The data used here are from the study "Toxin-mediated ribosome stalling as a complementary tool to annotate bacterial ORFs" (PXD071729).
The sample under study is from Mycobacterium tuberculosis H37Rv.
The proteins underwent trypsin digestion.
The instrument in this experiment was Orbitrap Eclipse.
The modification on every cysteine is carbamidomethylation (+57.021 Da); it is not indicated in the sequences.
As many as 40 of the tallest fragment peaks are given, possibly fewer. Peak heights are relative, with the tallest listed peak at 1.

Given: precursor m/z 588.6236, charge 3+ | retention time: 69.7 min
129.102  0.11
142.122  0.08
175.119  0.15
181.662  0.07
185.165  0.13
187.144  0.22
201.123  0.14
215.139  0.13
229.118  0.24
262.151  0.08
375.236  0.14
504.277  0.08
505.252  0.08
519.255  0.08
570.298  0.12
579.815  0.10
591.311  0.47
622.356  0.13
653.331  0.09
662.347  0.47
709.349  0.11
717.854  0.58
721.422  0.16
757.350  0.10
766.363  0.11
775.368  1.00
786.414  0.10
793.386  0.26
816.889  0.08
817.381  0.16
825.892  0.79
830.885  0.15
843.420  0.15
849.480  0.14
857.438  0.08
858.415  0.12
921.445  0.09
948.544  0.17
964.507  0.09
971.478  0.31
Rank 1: LTDERVEQMASESLR
ID confidence: 0.99
Alternatives: none found
Modifications: none | Chemical formula: C71H122N22O28S | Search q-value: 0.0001 | Protein match: Uncharacterized protein (Rv0123, O07173) | Location: 36-50 | Organism: Mycobacterium tuberculosis
Marked peaks: [(175.119, "y1"), (375.236, "y3"), (504.277, "y4"), (591.311, "y5"), (662.347, "y6"), (793.386, "y7"), (921.445, "y8"), (653.331, "y11++"), (717.854, "y12++"), (775.368, "y13++"), (825.892, "y14++"), (215.139, "b2"), (843.420, "b7"), (971.478, "b8"), (766.363, "y13-H2O++"), (816.889, "y14-H2O++"), (817.381, "y14-NH3++"), (187.144, "a2"), (201.123, "internal SL")]
Likely also present: VEVQVAYAIGK, charge 2, m/z 588.84; its peaks: b2 229.118, y6 622.356, y7 721.422, y8 849.480, y9 948.544